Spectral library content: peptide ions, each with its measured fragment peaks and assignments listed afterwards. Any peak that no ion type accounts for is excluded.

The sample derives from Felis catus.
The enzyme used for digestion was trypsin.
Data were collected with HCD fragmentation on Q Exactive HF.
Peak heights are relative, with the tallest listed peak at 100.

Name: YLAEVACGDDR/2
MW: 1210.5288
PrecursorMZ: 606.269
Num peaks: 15
86.097 27 immonium L/I
136.075 100 immonium Y
175.119 41 y1
185.128 4 internal LA
201.086 19 internal AE
249.159 83 a2
277.154 37 b2
290.145 37 y2
314.168 6 internal LAE
348.191 9 b3
565.202 15 y5
636.243 30 y6
735.305 27 y7
864.346 21 y8
935.386 60 y9
Confidence in the match: 0.99

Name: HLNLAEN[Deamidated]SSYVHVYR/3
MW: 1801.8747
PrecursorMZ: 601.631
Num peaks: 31
136.076 89 immonium Y
175.119 44 y1
200.140 41 internal LN-CO
209.139 6 internal VH-CO
223.155 74 a2
228.133 43 internal LN
237.134 30 internal VH
251.101 6 internal SY
251.149 58 b2
287.657 25 y4++
299.171 11 internal NLA
338.180 42 y2
347.182 29 b3-H2O
365.192 12 b3
437.248 52 y3
450.281 7 a4
478.277 14 b4
549.313 25 b5
557.285 10 y4-NH3
574.308 100 y4
673.373 41 y5
678.358 9 b6
793.374 12 b7
836.432 24 y6
923.475 22 y7
949.432 12 b9-H2O
967.450 11 b9
1010.513 24 y8
1125.533 12 y9
1254.568 9 y10
1325.594 13 y11
Confidence in the match: 0.99